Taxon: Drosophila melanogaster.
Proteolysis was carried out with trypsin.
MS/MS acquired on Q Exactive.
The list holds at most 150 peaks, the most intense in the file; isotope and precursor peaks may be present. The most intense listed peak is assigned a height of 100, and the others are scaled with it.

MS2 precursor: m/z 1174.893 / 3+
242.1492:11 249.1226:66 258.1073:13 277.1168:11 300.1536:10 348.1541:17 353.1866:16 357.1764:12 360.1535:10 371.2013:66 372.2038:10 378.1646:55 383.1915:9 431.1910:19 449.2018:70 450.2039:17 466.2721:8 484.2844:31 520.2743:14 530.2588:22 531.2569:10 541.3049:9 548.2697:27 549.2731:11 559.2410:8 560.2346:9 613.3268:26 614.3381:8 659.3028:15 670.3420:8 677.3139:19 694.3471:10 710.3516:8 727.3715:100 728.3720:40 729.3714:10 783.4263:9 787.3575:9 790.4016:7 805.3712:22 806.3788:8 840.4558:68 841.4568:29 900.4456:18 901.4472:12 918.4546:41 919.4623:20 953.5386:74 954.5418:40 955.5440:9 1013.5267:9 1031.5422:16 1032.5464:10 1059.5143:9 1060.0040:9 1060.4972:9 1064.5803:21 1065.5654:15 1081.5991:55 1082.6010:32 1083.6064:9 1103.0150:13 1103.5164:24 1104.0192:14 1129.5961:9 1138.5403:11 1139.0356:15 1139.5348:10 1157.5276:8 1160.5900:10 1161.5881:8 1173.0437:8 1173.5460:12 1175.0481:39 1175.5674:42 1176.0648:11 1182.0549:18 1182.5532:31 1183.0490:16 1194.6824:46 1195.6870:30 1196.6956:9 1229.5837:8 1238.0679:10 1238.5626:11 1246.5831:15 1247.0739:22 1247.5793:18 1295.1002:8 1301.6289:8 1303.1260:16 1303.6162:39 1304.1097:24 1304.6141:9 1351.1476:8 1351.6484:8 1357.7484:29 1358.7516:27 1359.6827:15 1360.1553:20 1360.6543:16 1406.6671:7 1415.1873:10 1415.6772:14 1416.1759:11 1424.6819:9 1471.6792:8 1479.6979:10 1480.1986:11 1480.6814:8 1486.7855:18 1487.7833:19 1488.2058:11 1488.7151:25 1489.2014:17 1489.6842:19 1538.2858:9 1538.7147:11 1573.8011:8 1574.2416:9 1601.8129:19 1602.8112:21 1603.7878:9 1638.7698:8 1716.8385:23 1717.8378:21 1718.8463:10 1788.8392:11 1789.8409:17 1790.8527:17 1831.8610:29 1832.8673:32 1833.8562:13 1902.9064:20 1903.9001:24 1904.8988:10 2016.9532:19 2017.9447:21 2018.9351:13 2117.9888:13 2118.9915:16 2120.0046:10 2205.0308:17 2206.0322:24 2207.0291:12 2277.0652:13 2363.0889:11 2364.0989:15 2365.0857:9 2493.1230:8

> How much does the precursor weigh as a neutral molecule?
From (m/z − 1.00728) × 3 we get 3521.657 Da.

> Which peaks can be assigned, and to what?
QL internal = 242.1492; b2 = 249.1226; EQ internal = 258.1073; FE internal = 277.1168; EAV internal = 300.1536; FEA internal = 348.1541; VEQ internal = 357.1764; b3-H2O = 360.1535; y3 = 371.2013; y3 M+1 = 372.2038; b3 = 378.1646; b4-H2O = 431.1910; b4 = 449.2018; b4 M+1 = 450.2039; y4-H2O = 466.2721; y4 = 484.2844; a5 = 520.2743; b5-H2O = 530.2588; b5-H2O M+1 = 531.2569; y9²⁺ = 541.3049; b5 = 548.2697; b5 M+1 = 549.2731; y5 = 613.3268; b6-H2O = 659.3028; b6 = 677.3139; y6-NH3 = 710.3516; y6 = 727.3715; y6 M+1 = 728.3720; y6 M+2 = 729.3714; b7-H2O = 787.3575; b7 = 805.3712; b7 M+1 = 806.3788; y7 = 840.4558; y7 M+1 = 841.4568; b8-H2O = 900.4456; b8-H2O M+1 = 901.4472; b8 = 918.4546; b8 M+1 = 919.4623; y8 = 953.5386; y8 M+1 = 954.5418; y8 M+2 = 955.5440; b9-H2O = 1013.5267; b9 = 1031.5422; b9 M+1 = 1032.5464; y18²⁺ = 1059.5143; y9-NH3 = 1064.5803; y9 = 1081.5991; y9 M+1 = 1082.6010; y9 M+2 = 1083.6064; y19²⁺ = 1103.0150; y19²⁺ M+1 = 1103.5164; y19²⁺ M+2 = 1104.0192; y20²⁺ = 1138.5403; y20²⁺ M+1 = 1139.0356; y20²⁺ M+2 = 1139.5348; b10 = 1160.5900; b10 M+1 = 1161.5881; y21²⁺ = 1182.0549; y21²⁺ M+1 = 1182.5532; y21²⁺ M+2 = 1183.0490; y10 = 1194.6824; y10 M+1 = 1195.6870; y10 M+2 = 1196.6956; y22-NH3²⁺ = 1238.0679; y22-NH3²⁺ M+1 = 1238.5626; y22²⁺ = 1246.5831; y22²⁺ M+1 = 1247.0739; y22²⁺ M+2 = 1247.5793; b12-NH3 = 1301.6289; y23²⁺ = 1303.1260; y24-NH3²⁺ = 1351.1476; y24-NH3²⁺ M+1 = 1351.6484; y11 = 1357.7484; y11 M+1 = 1358.7516; y25-NH3²⁺ = 1415.1873; y25-NH3²⁺ M+1 = 1415.6772; y25-NH3²⁺ M+2 = 1416.1759; y26-NH3²⁺ = 1479.6979; y26-NH3²⁺ M+1 = 1480.1986; y12 = 1486.7855; y12 M+1 = 1487.7833; y26²⁺ = 1488.2058; b14-H2O = 1488.7151; b14-NH3 = 1489.6842; y13 = 1601.8129; y13 M+1 = 1602.8112; y14 = 1716.8385; y14 M+1 = 1717.8378; y14 M+2 = 1718.8463; b17-H2O = 1788.8392; b17-H2O M+1 = 1789.8409; b17-H2O M+2 = 1790.8527; y15 = 1831.8610; y15 M+1 = 1832.8673; y15 M+2 = 1833.8562; y16 = 1902.9064; y16 M+1 = 1903.9001; y16 M+2 = 1904.8988; y17 = 2016.9532; y17 M+1 = 2017.9447; y17 M+2 = 2018.9351; y18 = 2117.9888; y18 M+1 = 2118.9915; y18 M+2 = 2120.0046; y19 = 2205.0308; y19 M+1 = 2206.0322; y19 M+2 = 2207.0291; y21 = 2363.0889; y21 M+1 = 2364.0989; y21 M+2 = 2365.0857

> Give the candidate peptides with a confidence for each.
1. TFEAVEQLLESASTNADDDEYLQLINEIHSK, probability 99%

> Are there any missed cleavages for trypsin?
Zero.